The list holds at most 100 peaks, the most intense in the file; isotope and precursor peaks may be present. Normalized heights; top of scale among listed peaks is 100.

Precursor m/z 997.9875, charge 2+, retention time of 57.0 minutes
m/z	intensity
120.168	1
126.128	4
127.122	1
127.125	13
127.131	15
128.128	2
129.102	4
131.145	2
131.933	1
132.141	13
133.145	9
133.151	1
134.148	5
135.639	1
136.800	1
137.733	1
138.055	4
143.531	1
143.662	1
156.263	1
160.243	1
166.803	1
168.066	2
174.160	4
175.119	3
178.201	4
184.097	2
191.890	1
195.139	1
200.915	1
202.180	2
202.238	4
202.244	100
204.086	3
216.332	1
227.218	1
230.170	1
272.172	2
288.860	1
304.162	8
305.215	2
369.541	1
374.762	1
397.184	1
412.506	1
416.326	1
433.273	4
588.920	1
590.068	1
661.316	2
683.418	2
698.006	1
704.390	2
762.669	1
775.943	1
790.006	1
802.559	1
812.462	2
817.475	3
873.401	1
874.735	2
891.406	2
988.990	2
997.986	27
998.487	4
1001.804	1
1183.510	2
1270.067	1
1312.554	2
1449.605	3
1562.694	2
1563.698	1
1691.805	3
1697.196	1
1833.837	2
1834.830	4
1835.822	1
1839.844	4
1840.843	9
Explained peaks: 175.119 (y(1)), 304.162 (y(2)), 661.316 (y(5)), 891.406 (y(7)), 1183.510 (y(9)), 1312.554 (y(10)), 1449.605 (y(11)), 1562.694 (y(12)), 433.273 (b(1)), 683.418 (b(3)), 812.462 (b(4)), 1691.805 (b(11)), 873.401 (y(7)-H2O), 997.986 (precursor(2+)), 305.215 (tag ion), 126.128 (reporter), 127.122 (reporter), 127.125 (reporter), 127.131 (reporter), 128.128 (reporter), 131.145 (reporter), 132.141 (reporter), 133.145 (reporter), 133.151 (reporter), 134.148 (reporter), 998.487 (precursor(2+) iso1), 1563.698 (y(12) iso1)
Peptide matches: {"[TMTpro]-QLHEYETELEDER": 0.99}
Modified residues: a TMTpro tag on the N-terminus; Explained intensity: 41%; Bond coverage: 8 of 12; Source protein: Myosin-11 (Myh11, O08638); Protein positions: 1597-1609; Measured neutral mass: 1993.960 Da; Residues the ladder does not order: Y5-E6, T7-E8, L9-D11

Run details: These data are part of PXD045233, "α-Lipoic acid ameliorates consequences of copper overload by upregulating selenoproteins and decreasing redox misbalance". Species: Mus musculus. Protease for the digest: trypsin. Precursor fragmentation: HCD.